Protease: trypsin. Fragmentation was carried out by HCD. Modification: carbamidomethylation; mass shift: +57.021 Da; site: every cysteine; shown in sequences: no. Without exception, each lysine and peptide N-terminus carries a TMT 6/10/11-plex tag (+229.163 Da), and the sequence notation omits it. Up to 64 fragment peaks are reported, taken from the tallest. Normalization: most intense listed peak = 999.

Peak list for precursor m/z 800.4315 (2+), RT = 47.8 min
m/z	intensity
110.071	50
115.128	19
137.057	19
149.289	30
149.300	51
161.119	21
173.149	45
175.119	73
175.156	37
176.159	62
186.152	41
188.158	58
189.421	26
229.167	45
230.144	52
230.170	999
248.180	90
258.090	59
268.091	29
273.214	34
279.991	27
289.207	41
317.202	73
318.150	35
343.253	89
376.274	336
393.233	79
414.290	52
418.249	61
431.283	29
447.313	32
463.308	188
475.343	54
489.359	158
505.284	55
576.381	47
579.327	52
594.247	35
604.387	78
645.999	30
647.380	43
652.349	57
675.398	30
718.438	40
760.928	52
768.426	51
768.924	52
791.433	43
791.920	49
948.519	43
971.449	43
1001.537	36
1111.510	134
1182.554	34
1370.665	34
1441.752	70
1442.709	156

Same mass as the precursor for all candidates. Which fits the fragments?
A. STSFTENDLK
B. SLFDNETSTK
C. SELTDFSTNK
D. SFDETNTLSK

STSFTENDLK, listed as A. Matched b and y ions by option: 9 for A, 2 for B, 2 for C and 4 for D.

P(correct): 99%
Fragment assignments: 376.274 [y1]; 489.359 [y2]; 604.387 [y3]; 948.519 [y6]; 317.202 [b1]; 418.249 [b2]; 505.284 [b3]; 652.349 [b4]; 1111.510 [b8]; 289.207 [a1]; 791.433 [p-H2O++]; 791.920 [p-NH3++]; 230.170 [cleaved tag]